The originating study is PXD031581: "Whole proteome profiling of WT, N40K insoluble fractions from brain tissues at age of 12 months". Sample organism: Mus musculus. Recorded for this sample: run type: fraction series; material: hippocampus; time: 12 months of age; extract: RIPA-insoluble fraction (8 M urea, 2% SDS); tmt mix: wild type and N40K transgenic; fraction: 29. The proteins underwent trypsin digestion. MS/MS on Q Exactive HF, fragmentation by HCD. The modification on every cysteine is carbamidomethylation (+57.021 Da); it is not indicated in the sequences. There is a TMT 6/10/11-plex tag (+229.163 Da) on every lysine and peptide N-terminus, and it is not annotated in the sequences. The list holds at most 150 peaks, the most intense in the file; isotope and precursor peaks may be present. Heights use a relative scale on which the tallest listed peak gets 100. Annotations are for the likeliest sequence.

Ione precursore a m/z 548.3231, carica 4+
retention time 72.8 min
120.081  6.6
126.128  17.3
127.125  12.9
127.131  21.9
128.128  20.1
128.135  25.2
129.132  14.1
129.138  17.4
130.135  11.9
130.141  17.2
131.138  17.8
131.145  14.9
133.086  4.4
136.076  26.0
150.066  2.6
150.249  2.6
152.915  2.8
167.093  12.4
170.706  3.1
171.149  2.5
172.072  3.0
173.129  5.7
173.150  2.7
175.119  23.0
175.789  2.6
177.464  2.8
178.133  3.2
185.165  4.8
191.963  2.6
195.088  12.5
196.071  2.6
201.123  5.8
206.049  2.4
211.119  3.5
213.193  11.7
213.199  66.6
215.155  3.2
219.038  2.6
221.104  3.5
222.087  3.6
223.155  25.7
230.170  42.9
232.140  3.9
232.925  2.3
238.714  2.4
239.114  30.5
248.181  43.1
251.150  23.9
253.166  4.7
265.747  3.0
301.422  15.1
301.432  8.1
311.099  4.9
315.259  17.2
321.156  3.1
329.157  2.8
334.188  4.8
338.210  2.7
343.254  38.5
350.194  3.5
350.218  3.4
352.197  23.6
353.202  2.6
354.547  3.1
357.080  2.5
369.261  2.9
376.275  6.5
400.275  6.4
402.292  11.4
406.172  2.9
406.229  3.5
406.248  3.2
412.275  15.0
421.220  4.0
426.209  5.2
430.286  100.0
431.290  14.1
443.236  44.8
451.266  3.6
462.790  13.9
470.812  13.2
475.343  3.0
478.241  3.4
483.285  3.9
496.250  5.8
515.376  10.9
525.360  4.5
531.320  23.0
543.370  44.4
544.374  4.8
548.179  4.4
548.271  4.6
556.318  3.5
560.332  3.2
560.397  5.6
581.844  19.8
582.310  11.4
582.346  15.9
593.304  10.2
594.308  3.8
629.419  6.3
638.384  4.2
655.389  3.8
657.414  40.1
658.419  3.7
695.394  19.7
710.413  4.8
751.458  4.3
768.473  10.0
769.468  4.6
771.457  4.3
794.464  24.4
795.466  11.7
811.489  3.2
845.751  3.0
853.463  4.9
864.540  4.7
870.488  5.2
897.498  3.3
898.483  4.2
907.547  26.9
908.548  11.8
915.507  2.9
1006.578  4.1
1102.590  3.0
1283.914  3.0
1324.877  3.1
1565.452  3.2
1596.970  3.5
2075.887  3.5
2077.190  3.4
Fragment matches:
126.128  reporter
127.125  reporter
127.131  reporter
128.128  reporter
128.135  reporter
129.132  reporter
129.138  reporter
130.135  reporter
130.141  reporter
131.138  reporter
131.145  reporter
172.072  int NG
173.129  int SL-CO
175.119  y1
201.123  int SL
211.119  int TH-CO
221.104  int TH-H2O
223.155  int HL-CO
230.170  cleaved tag
232.140  y2
239.114  int TH
251.150  int HL
315.259  a1
329.157  y3-NH3
334.188  int ITH-H2O
343.254  b1
350.218  int HLV
352.197  int ITH
353.202  int ITH iso1
354.547  y9 3+
369.261  int VIR
402.292  a2
406.248  y7 2+
412.275  b2-H2O
426.209  y4-NH3
430.286  b2
431.290  b2 iso1
443.236  y4
451.266  int THLV
462.790  y8 2+
515.376  a3
525.360  b3-H2O
531.320  y9 2+
543.370  b3
544.374  b3 iso1
581.844  y10 2+
582.310  y5-NH3
582.346  y10 2+ iso1
629.419  a4
638.384  y11 2+
657.414  b4
658.419  b4 iso1
695.394  y6-NH3
710.413  y13 2+
771.457  b5
794.464  y7-NH3
795.466  y7-NH3 iso1
811.489  y7
897.498  b7-H2O
898.483  b7-NH3
907.547  y8-NH3
908.548  y8-NH3 iso1
915.507  b7
Hits:
#1 LSLNNGSITHLVIRPNGR, probability 99%
Calculated mass: 2189.2596 Da; Explained intensity: 69%; Cleavages seen: 13 of 17; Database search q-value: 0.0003; Source protein: Serine/threonine-protein phosphatase PGAM5, mitochondrial (Pgam5, Q8BX10); Protein positions: 251-268